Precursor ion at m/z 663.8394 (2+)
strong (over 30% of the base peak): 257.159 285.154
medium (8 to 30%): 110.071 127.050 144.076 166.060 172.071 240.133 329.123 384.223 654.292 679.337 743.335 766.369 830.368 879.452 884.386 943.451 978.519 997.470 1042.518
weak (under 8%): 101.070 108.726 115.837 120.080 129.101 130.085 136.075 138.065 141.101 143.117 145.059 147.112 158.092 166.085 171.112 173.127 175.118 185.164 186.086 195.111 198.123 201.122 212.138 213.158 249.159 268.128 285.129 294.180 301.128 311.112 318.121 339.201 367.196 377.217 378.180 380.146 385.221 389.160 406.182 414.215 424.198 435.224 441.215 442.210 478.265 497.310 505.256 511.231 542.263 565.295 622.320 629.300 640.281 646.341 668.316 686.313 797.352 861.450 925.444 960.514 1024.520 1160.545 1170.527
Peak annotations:
120.080  immonium F
127.050  SG-18 internal
129.101  y1-18
130.085  y1-17
144.076  a1
145.059  SG internal
147.112  y1
172.071  b1
173.127  LS-28 internal
185.164  IV-28 internal
201.122  LS internal
213.158  IV internal
257.159  a2
268.128  b2-17
285.154  b2
294.180  y2
367.196  b3-17
377.217  y3-64
384.223  b3
441.215  y3
478.265  y4-64
497.310  b4
542.263  y4
565.295  y5-64
622.320  y6-64
679.337  y7-64
686.313  y6
743.335  y7
766.369  y8-64
830.368  y8
879.452  y9-64
925.444  y9-18
943.451  y9
978.519  y10-64
1042.518  y10
Sequence: (+57.02)-NIVLSGGSTM(+15.99)FK
P(correct): 85%
Molecular formula: C57H95N15O19S
Error: -0.5 ppm
Intensity explained: 66%
Bonds covered: 10 of 11
Organism: Dictyostelium discoideum
Order taken from the database: G7-S8

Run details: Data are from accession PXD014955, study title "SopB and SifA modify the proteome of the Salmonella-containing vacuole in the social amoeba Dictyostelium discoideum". The study covers Dictyostelium discoideum and Salmonella enterica subsp. enterica serovar Typhimurium str. 14028S. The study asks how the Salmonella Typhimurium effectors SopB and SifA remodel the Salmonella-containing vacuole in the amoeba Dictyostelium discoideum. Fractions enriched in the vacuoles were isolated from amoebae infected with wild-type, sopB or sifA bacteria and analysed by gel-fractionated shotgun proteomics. Conditions of this sample: fraction: gel slice 6. The enzyme used for digestion was trypsin. The fragmentation method was HCD, and the measurements were made on Q Exactive.